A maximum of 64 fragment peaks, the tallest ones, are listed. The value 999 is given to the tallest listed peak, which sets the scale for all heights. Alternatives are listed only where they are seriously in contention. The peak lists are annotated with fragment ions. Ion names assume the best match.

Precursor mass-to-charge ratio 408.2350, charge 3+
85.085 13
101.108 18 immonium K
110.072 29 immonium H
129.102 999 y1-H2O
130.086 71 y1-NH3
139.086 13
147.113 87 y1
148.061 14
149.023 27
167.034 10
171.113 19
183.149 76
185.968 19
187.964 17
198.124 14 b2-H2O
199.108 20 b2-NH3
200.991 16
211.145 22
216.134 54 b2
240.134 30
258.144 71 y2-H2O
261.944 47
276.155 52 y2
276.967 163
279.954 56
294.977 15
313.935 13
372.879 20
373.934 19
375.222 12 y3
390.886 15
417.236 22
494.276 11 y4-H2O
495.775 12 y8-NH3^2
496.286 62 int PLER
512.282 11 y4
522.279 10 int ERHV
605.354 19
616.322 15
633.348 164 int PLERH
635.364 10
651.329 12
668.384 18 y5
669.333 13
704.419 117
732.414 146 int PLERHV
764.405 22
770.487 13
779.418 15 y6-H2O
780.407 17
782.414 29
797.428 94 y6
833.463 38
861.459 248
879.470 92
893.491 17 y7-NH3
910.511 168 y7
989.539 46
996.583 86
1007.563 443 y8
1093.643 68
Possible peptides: {"SKPLERHVEK": 0.99}
PTMs: none; Chemical formula: C53H91N17O16; Error: +0.2 ppm; Explained intensity: 64%; Cleavages seen: 8 of 9; Protein match: Dentin sialophosphoprotein (DSPP, Q9NZW4); Observed mass: 1221.683 Da

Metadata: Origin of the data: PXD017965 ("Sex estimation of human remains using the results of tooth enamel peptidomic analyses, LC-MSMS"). Source organism: Homo sapiens. The study tests whether LC-MS/MS peptidomics of tooth enamel can estimate the sex of human remains by detecting X- and Y-chromosome amelogenin peptides. Teeth from 23 individuals of different archaeological age, preservation state and tooth generation (deciduous and permanent) were acid-etched and analysed. Two teeth were etched three times in succession; the others were etched once. Sample conditions: material: tooth enamel (archaeological remains). These peptides were analyzed without prior protease digestion. Instrument for these spectra: Q Exactive.